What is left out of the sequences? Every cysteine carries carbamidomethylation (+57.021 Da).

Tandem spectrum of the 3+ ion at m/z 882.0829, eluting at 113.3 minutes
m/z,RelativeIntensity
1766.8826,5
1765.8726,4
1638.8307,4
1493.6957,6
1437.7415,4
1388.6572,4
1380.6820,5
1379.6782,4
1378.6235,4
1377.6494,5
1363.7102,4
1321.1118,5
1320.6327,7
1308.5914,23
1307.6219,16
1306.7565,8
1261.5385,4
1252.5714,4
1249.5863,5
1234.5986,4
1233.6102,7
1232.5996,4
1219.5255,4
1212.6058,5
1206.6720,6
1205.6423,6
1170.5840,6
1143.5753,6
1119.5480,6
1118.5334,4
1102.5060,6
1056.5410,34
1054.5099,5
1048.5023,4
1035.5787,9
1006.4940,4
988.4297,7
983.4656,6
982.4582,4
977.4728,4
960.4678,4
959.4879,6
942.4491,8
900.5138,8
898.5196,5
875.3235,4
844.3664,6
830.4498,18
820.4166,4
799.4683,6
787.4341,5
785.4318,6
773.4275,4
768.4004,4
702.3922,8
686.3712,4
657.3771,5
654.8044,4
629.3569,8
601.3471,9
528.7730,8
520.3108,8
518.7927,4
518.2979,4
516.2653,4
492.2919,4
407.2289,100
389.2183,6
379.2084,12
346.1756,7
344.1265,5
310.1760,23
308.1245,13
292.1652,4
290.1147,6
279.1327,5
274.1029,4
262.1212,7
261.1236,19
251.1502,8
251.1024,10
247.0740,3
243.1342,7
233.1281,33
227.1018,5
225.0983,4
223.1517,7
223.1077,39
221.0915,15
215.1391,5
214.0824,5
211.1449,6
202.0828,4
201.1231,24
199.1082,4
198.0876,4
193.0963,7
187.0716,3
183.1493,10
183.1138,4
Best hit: IEAGEVEDVLMGCANPEGATGANIAR
Estimated probability: 0.90
Modifications: only the fixed ones | Intensity explained: 13% | Residues whose order the peaks leave open: I1-E2, A3-V9, L10-A14, G21-R26
Matched peaks: a2 215.1391, b2 243.1342, y11^2+ 528.7730, y6 601.3471, y7 702.3922, y8 773.4275, y9 830.4498, b9 942.4491, y10 959.4879, y11 1056.5410, y12 1170.5840

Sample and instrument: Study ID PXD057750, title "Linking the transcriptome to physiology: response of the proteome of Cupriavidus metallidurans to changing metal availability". The origin of the sample is Cupriavidus metallidurans CH34. Experimental condition: medium: Tris-buffered mineral salt medium with sodium gluconate. Peptides were generated by digestion with trypsin. MS instrument: Orbitrap Exploris 480 | fragmentation: HCD.